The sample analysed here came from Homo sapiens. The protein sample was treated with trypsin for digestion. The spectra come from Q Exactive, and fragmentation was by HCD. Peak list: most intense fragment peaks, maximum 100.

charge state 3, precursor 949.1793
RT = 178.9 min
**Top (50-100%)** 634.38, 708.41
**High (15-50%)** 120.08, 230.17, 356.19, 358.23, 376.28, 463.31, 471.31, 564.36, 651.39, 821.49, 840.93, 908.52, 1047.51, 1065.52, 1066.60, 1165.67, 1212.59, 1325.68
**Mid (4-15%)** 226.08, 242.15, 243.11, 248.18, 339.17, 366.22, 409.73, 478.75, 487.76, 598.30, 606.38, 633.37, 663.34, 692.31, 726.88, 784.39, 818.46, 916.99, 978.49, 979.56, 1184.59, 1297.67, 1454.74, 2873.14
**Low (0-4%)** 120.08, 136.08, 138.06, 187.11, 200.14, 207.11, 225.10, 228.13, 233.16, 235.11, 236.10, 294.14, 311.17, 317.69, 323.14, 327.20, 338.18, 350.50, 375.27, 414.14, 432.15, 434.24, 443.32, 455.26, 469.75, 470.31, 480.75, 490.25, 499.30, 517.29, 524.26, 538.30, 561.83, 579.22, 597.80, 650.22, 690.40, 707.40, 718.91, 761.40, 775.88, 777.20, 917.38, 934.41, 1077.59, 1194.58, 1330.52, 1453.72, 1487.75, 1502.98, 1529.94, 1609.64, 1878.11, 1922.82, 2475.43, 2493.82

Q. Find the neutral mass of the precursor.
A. 2844.516 Da [(m/z − 1.00728) × 3].

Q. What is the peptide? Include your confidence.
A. [+229.1629]-QLYPSC[+57.0215]SFIQNLVSASLGSTSK[+229.1629]
Certainty: firm

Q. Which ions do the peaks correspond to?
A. 376.28 -> y1, 463.31 -> y2, 564.36 -> y3, 651.39 -> y4, 708.41 -> y5, 821.49 -> y6, 908.52 -> y7, 979.56 -> y8, 1066.60 -> y9, 1165.67 -> y10, 358.23 -> b1, 471.31 -> b2, 634.38 -> b3, 818.46 -> b5, 978.49 -> b6, 1065.52 -> b7, 1212.59 -> b8, 1325.68 -> b9, 1453.72 -> b10, 633.37 -> y4-H2O, 690.40 -> y5-H2O, 1047.51 -> b7-H2O, 1194.58 -> b8-H2O, 443.32 -> a2, 606.38 -> a3, 1184.59 -> a8, 187.11 -> VS internal, 200.14 -> NL-CO internal, 207.11 -> SF-CO internal, 228.13 -> NL internal, 235.11 -> SF internal, 242.15 -> IQ internal, 243.11 -> QN internal, 327.20 -> NLV internal, 356.19 -> IQN internal, 432.15 -> PSC[+57.0215]S internal, 455.26 -> QNLV internal, 579.22 -> PSC[+57.0215]SF internal, 692.31 -> PSC[+57.0215]SFI internal, 120.08 -> Imm-F, 136.08 -> Imm-Y, 230.17 -> intact tag

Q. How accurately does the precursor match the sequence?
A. Error in ppm: +2.2 (calculated m/z 949.1772).